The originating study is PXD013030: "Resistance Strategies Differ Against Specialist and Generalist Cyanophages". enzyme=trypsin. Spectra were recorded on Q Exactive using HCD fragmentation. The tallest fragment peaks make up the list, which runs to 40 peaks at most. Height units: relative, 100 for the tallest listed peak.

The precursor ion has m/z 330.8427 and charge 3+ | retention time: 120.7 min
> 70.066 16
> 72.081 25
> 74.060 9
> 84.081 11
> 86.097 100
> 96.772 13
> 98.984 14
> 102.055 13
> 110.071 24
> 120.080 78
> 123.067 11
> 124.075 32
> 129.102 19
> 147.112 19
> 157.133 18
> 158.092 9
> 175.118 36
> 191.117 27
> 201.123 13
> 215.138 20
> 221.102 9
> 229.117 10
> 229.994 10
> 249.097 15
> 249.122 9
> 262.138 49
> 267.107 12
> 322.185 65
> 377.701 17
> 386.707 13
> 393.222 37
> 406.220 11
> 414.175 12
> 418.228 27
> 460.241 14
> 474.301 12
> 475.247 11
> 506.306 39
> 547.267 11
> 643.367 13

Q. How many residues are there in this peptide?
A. It contains 8 residues.

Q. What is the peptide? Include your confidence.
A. AFEHIFAR
Estimated confidence: 99%

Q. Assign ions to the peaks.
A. 86.097 -> Imm-L/I; 120.080 -> Imm-F; 322.185 -> y5 2+; 506.306 -> y4; 393.222 -> y3; 175.118 -> y1; 191.117 -> a2; 110.071 -> Imm-H; 377.701 -> y6-H2O 2+; 249.097 -> int(EH-H2O); 460.241 -> y7 2+; 643.367 -> y5; 102.055 -> Imm-E; 386.707 -> y6 2+; 414.175 -> int(FEH); 267.107 -> int(EH); 158.092 -> y1-NH3

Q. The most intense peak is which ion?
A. What appears at m/z 86.097 is Imm-L/I, namely the immonium ion of leucine or isoleucine.

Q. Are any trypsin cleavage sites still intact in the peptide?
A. None present.

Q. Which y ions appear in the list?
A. y1, y3, y4, y5, y6 and y7.